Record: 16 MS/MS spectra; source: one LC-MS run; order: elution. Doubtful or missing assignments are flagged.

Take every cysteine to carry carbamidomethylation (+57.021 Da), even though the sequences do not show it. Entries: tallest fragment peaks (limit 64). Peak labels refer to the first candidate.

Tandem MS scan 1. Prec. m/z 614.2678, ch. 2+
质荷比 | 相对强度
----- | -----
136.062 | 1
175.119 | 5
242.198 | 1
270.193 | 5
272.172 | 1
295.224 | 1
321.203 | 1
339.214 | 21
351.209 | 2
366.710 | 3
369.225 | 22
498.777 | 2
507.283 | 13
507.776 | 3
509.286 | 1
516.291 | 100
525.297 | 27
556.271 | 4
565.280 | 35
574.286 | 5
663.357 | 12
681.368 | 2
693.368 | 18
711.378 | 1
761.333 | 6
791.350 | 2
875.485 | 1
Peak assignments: y1 175.119, y2 272.172, y3 369.225, y7 791.350, b2 270.193, y5-H3PO4 509.286, y7-H3PO4 693.368, b3-H3PO4 339.214, b7-H3PO4 761.333, a2 242.198, precursor-H3PO4++ 565.280
Shortlist:
* RLS(ph)PSAS(ph)PPR (confidence 0.95)
Theoretical neutral mass: 1226.5210 Da

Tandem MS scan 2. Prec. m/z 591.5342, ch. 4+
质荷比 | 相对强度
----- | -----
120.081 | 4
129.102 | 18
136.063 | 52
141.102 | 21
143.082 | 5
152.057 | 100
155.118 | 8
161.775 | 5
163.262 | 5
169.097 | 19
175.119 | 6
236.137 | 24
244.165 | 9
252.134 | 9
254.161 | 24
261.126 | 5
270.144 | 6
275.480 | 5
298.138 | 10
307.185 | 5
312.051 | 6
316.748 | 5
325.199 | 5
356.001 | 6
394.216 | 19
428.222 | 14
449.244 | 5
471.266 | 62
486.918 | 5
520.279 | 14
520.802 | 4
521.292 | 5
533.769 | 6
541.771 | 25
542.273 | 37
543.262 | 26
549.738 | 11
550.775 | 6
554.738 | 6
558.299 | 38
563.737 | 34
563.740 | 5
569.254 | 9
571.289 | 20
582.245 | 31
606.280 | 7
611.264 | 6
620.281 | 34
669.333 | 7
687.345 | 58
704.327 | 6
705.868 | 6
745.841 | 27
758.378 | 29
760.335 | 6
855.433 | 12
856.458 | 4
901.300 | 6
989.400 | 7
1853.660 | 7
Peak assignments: y1 175.119, y4 471.266, y4++ 236.137, y5 558.299, y6 687.345, y7 758.378, y8 855.433, y8++ 428.222, b2 254.161, b3 325.199, b9 989.400, b10++ 563.737, b11++ 620.281, b13++ 704.327, y6-H2O 669.333, b3-H2O 307.185, b4-H3PO4 394.216, b10-H2O++ 554.738, b11-H3PO4++ 571.289, b14-H3PO4++ 705.868, b14-H2O++ 745.841, int(PA-CO) 141.102, int(PA) 169.097, int(PAT-H2O) 252.134, int(PAT) 270.144, int(PAE) 298.138
Shortlist:
* RPAS(ph)PSSPEHLPATPAESPAQR (confidence 0.60)
* RPASPSS(ph)PEHLPATPAESPAQR (confidence 0.35)
* RPASPS(ph)SPEHLPATPAESPAQR (confidence 0.05)
The peaks do not settle the modification site.

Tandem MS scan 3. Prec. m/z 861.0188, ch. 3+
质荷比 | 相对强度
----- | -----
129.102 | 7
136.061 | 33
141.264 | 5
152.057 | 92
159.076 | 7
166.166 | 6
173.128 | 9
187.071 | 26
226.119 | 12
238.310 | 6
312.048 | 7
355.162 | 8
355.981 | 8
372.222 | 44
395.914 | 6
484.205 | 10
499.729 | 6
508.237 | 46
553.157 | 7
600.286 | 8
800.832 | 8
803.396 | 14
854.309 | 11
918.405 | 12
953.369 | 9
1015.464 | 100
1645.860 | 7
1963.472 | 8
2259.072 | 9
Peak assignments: y3 372.222, y7 803.396, y8 918.405, y9 1015.464, y9++ 508.237, y1-H2O 129.102, y9-NH3++ 499.729, int(AD-CO) 159.076, int(AD) 187.071, int(PQ) 226.119, int(PQE) 355.162, int(PQEE) 484.205
Shortlist:
* VT(ph)PQEEADSDVGEEPDSENTPQK (confidence 0.40)
* VTPQEEADS(ph)DVGEEPDSENTPQK (confidence 0.15)
The peaks do not settle the modification site.

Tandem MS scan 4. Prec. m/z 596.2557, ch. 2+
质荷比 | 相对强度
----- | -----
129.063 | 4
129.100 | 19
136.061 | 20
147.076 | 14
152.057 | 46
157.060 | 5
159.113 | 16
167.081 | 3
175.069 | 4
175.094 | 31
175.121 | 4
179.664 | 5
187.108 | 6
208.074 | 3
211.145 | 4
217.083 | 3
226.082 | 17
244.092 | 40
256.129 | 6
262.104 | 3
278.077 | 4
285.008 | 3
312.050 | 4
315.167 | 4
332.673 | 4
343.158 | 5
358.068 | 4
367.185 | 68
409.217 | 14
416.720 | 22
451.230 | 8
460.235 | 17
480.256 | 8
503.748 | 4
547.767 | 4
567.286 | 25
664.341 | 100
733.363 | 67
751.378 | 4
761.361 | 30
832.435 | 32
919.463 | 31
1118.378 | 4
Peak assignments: y1 175.121, y3 409.217, y4 480.256, y5 567.286, y6 664.341, y6++ 332.673, b2 175.069, b3 262.104, y7-H3PO4 733.363, y7-H3PO4++ 367.185, y8-H3PO4 832.435, y8-H3PO4++ 416.720, y9-H3PO4 919.463, y9-H3PO4++ 460.235, y10-H3PO4++ 503.748, b2-H2O 157.060, b3-H2O 244.092, b4-H2O 343.158, a2 147.076, int(SV-CO) 159.113, int(SV) 187.108, int(PSA) 256.129
Shortlist:
* SSSVS(ph)PSASFR (confidence 0.99)
Theoretical neutral mass: 1190.4969 Da

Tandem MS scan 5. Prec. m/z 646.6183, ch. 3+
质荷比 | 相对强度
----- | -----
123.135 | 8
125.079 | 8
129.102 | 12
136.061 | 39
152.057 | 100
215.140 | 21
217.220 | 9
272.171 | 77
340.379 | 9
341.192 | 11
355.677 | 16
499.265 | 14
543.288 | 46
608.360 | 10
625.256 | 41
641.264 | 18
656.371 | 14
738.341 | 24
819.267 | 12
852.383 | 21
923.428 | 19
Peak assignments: y2 272.171, y5 641.264, b6 625.256, b7 738.341, b8 852.383, b9 923.428, y3-H3PO4 341.192, y5-H3PO4 543.288, y6-H3PO4 656.371, int(TL) 215.140
Shortlist:
* AAHTEDINACTLTTS(ph)PR (confidence 0.98)
Theoretical neutral mass: 1936.8350 Da

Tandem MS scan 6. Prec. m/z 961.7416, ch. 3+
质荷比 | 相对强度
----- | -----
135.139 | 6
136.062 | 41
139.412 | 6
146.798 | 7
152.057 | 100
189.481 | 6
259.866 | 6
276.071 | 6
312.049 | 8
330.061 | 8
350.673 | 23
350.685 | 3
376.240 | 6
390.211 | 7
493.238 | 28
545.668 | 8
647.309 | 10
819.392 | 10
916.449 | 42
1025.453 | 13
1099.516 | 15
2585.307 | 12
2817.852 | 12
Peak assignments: y3 390.211, y5 647.309, y7 819.392, y8 916.449, b10 1025.453, y6-H2O++ 350.673, y9-H3PO4++ 493.238, y10-H3PO4 1099.516
Shortlist:
* AETEEAAHSVSQEMSVNS(ph)PTAQESQR (confidence 0.90)
Theoretical neutral mass: 2882.2026 Da

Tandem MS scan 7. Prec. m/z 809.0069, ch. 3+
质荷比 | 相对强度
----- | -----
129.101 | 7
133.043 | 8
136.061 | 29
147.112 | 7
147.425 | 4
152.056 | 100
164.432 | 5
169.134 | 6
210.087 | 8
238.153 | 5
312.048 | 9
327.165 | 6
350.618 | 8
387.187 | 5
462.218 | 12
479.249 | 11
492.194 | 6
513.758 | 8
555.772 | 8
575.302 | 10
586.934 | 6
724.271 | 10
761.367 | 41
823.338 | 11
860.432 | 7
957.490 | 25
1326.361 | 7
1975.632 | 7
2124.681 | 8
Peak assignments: y1 147.112, y4 462.218, y5 575.302, y7 761.367, y8 860.432, y9 957.490, y9++ 479.249, y1-H2O 129.101, y3-H2O 387.187, y10-H3PO4++ 513.758, b6-H2O 724.271, b7-H2O 823.338, b8-H2O++ 492.194, immonium C(cam) 133.043
Shortlist:
* EMEHNTVCAAGTS(ph)PVGEIGEEK (confidence 0.80)

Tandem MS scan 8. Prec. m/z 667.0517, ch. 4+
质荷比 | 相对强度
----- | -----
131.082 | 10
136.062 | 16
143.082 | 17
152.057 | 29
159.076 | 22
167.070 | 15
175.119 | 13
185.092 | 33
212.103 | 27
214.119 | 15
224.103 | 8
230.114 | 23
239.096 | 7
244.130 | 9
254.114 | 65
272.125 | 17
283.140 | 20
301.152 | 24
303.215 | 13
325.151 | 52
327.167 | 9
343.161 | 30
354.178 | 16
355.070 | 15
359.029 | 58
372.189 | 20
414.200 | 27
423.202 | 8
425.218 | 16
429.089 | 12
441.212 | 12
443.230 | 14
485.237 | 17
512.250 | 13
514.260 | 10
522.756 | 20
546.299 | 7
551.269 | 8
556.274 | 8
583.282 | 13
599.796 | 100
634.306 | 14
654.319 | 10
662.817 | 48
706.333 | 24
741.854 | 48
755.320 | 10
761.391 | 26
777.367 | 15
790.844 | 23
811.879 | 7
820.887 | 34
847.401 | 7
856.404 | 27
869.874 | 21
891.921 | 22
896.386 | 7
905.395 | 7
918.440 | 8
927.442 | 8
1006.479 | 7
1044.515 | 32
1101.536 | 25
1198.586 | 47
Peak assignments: y1 175.119, y2 303.215, y5 546.299, y8 761.391, y11 1044.515, y11++ 522.756, y12 1101.536, y12++ 551.269, y13 1198.586, y13++ 599.796, y16++ 755.320, y17++ 790.844, y19++ 869.874, y20++ 905.395, b2 185.092, b3 272.125, b4 343.161, b5 414.200, b6 485.237, b7 556.274, y14-H3PO4++ 634.306, y15-H3PO4++ 662.817, y16-H3PO4++ 706.333, y17-H3PO4++ 741.854, y18-H3PO4++ 777.367, y19-H3PO4++ 820.887, y20-H2O++ 896.386, y21-H3PO4++ 891.921, y24-H3PO4++ 1006.479, b3-H2O 254.114, b4-H2O 325.151, a3 244.130, int(AS-CO) 131.082, int(AA) 143.082, int(AS) 159.076, int(GPG) 212.103, int(AAA) 214.119, int(ASA) 230.114, int(ASAA) 301.152, int(GGEK) 372.189
Shortlist:
* (ac)-AASAAAASAAAASAASGS(ph)PGPGEGSAGGEKR (confidence 0.99)
Theoretical neutral mass: 2664.1777 Da

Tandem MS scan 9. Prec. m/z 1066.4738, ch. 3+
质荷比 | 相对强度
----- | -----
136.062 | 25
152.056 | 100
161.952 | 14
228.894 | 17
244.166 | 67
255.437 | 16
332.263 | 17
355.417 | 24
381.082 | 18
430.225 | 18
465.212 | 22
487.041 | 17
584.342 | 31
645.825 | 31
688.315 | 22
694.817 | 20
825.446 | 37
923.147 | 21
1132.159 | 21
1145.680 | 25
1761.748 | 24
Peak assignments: y2 244.166, y6 584.342, y9 825.446, b4 430.225
Shortlist:
* TNLTSQSSTTNLPGSPGSPGS(ph)PGS(ph)PGSPGSVPK (confidence 0.10)
* TNLTSQSSTTNLPGSPGS(ph)PGSPGS(ph)PGSPGSVPK (confidence 0.05)
* TNLTSQSSTTNLPGS(ph)PGSPGSPGS(ph)PGSPGSVPK (confidence 0.05)
* TNLTSQSSTTNLPGSPGS(ph)PGS(ph)PGSPGSPGSVPK (confidence 0.05)
The peaks do not settle the modification site.

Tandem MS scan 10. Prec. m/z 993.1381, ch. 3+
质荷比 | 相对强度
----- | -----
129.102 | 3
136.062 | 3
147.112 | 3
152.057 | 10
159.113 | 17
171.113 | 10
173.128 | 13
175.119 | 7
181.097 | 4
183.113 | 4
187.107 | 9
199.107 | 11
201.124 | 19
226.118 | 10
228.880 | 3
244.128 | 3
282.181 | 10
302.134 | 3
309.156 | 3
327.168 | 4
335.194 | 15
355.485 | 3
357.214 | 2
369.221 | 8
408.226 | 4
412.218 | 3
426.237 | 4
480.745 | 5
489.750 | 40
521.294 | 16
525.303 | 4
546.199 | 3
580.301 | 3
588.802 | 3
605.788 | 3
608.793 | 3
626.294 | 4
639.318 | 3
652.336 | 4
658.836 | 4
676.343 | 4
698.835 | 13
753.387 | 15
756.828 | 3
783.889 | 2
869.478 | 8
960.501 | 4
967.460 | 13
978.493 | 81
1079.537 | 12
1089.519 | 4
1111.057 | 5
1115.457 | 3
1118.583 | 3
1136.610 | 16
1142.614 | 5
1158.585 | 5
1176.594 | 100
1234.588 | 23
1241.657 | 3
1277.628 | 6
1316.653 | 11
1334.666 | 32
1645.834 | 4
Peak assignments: y1 147.112, y3 335.194, y5 521.294, y6 652.336, y7 753.387, y9 978.493, y9++ 489.750, y10 1079.537, y11 1176.594, y11++ 588.802, y12 1277.628, y12++ 639.318, y13 1334.666, y16 1645.834, b2 201.124, b4 357.214, b9 967.460, y1-H2O 129.102, y9-H2O++ 480.745, y11-H2O 1158.585, y13-H2O 1316.653, y13-H2O++ 658.836, b2-H2O 183.113, b3-H2O 282.181, b5-H3PO4 426.237, b6-H3PO4 525.303, b9-H3PO4 869.478, b12-H3PO4 1234.588, b14-H2O++ 756.828, a2 173.128, int(SV-CO) 159.113, int(LG) 171.113, int(PT-H2O) 181.097, int(SV) 187.107, int(PT) 199.107, int(PQ) 226.118, int(SVG) 244.128, int(TPQ-H2O) 309.156, int(TPQ) 327.168
Shortlist:
* LSVGS(ph)VTSRPST(ph)PTLGTPTPQTMSVSTK (confidence 0.30)
* LSVGSVTS(ph)RPST(ph)PTLGTPTPQTMSVSTK (confidence 0.20)
* LSVGS(ph)VTSRPS(ph)TPTLGTPTPQTMSVSTK (confidence 0.15)
* LSVGSVT(ph)SRPST(ph)PTLGTPTPQTMSVSTK (confidence 0.15)
The peaks do not settle the modification site.

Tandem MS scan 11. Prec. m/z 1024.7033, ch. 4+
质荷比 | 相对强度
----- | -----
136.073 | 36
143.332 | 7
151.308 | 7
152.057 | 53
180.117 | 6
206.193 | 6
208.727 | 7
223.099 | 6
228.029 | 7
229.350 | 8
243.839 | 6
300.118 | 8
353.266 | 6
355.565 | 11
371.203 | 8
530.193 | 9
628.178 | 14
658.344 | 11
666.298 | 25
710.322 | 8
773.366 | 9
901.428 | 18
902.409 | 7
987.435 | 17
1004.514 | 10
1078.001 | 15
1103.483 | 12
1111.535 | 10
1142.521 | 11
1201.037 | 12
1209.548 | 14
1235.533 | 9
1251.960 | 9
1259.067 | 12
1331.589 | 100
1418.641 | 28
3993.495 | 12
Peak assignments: y3 371.203, y6 658.344, y7 773.366, y8 901.428, y12 1331.589, y12++ 666.298, y13 1418.641, b5 628.178, b19++ 987.435, b5-H3PO4 530.193, b12-H3PO4 1111.535, b22-NH3++ 1142.521, int(PSD) 300.118, immonium Y 136.073
Shortlist:
* (pyro)-QS(ph)PDHPTVGAGVLHITENGPTEVDYSPSDMQDSSLSHK (confidence 0.60)

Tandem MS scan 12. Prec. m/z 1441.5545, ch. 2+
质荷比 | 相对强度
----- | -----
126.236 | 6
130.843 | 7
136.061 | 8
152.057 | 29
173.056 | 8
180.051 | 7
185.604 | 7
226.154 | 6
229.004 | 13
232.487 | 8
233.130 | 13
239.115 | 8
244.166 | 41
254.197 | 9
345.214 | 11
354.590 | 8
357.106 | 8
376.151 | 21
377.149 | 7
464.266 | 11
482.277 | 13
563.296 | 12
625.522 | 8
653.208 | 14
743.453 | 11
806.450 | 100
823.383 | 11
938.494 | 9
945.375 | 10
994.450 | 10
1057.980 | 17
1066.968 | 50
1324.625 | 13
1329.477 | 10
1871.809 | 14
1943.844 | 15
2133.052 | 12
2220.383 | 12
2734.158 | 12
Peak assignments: y2 244.166, y3 345.214, y4 482.277, y7 806.450, y11 1324.625, b2 173.056, b6 653.208, y2-H2O 226.154, y4-H2O 464.266, y16-H3PO4 1871.809, b4-H2O 357.106, int(YDP) 376.151, int(PQVHT) 563.296
Shortlist:
* DGDSYDPYDFS(ph)DTEEEMPQVHTPK (confidence 0.55)
* DGDSYDPYDFSDT(ph)EEEMPQVHTPK (confidence 0.30)
The peaks do not settle the modification site.

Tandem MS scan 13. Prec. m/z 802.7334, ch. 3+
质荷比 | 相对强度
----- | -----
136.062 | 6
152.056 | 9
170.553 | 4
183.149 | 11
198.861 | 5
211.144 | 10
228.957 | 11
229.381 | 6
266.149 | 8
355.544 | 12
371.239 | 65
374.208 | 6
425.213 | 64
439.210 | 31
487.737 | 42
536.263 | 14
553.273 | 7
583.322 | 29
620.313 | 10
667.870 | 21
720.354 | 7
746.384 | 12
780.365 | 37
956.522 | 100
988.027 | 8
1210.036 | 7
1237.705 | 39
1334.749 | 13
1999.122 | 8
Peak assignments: y3 371.239, y5 583.322, y6 746.384, y8 956.522, y11 1237.705, y12 1334.749, y12++ 667.870, b6 553.273, b9-H3PO4 780.365, b10-H3PO4++ 439.210, b11-H3PO4++ 487.737, b12-H3PO4++ 536.263, b14-H3PO4++ 620.313, int(LP-CO) 183.149, int(LP) 211.144, int(PPA) 266.149, int(PLY) 374.208
Shortlist:
* HGLTSGSAS(ph)PPPPALPLYPDPVR (confidence 0.70)
* HGLTSGS(ph)ASPPPPALPLYPDPVR (confidence 0.15)
The peaks do not settle the modification site.

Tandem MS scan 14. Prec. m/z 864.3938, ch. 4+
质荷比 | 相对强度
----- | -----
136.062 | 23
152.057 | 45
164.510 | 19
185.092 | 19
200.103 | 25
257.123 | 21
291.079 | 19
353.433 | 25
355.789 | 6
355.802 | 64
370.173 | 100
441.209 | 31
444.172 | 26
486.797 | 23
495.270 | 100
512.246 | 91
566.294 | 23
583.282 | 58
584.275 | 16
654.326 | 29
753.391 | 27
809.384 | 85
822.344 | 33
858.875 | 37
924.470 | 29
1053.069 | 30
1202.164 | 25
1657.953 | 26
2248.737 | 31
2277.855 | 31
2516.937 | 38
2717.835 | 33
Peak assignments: y8 822.344, b2 185.092, b4 370.173, b5 441.209, b6 512.246, b7 583.282, b8 654.326, b9 753.391, y5-H3PO4 495.270, y18-H3PO4++ 809.384, int(AQ) 200.103, int(AQG) 257.123
Shortlist:
* (ac)-AAQGAAAAVAAGTSGVAGEGEPGPGENAAAEGTAPS(ph)PGR (confidence 0.90)
Theoretical neutral mass: 3453.5434 Da

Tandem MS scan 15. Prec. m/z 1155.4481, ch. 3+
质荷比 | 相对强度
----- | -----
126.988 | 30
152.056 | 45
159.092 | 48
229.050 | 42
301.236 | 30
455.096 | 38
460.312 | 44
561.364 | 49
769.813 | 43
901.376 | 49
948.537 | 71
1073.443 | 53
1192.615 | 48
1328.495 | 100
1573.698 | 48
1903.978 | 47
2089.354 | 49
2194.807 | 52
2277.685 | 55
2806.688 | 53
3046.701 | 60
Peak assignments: y4 460.312, y5 561.364, y10 948.537, y12 1192.615, b7 901.376, b12-NH3 1328.495, immonium W 159.092
Shortlist:
* QDRENEEGDTGNWYS(ph)S(ph)DEDEGGSSVTSILK (confidence 0.20)
* QDRENEEGDTGNWY(ph)S(ph)SDEDEGGSSVTSILK (confidence 0.15)
* QDRENEEGDTGNWY(ph)SS(ph)DEDEGGSSVTSILK (confidence 0.10)
The peaks do not settle the modification site.

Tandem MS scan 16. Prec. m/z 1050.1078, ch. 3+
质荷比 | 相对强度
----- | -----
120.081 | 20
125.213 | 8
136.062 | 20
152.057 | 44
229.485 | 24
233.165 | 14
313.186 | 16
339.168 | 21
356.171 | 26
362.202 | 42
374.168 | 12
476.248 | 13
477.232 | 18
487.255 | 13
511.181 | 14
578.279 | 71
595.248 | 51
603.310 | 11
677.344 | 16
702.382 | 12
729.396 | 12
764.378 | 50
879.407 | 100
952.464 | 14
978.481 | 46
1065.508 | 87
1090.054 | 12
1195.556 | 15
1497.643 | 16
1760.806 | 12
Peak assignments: y3 362.202, y4 477.232, y5 578.279, y6 677.344, y7 764.378, y8 879.407, y9 978.481, y10 1065.508, b7-H3PO4 729.396, a2 233.165, immonium F 120.081
Shortlist:
* LFS(ph)GTQISTIAESEDS(ph)QESVDSVTDSQK (confidence 0.20)
* LFSGT(ph)QISTIAESEDS(ph)QESVDSVTDSQK (confidence 0.10)
* LFS(ph)GTQISTIAES(ph)EDSQESVDSVTDSQK (confidence 0.10)
* LFS(ph)GTQIS(ph)TIAESEDSQESVDSVTDSQK (confidence 0.10)
The peaks do not settle the modification site.

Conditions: Sample organism: Homo sapiens. Sample details: strain: Nalm-6; material: leukaemia cells isolated from co-culture; health: acute lymphoblastic leukaemia; medium: RPMI 1640 with 10% FBS; extract: phosphopeptides (TiO2 enrichment). For digestion, trypsin was used. These spectra were measured on Q Exactive.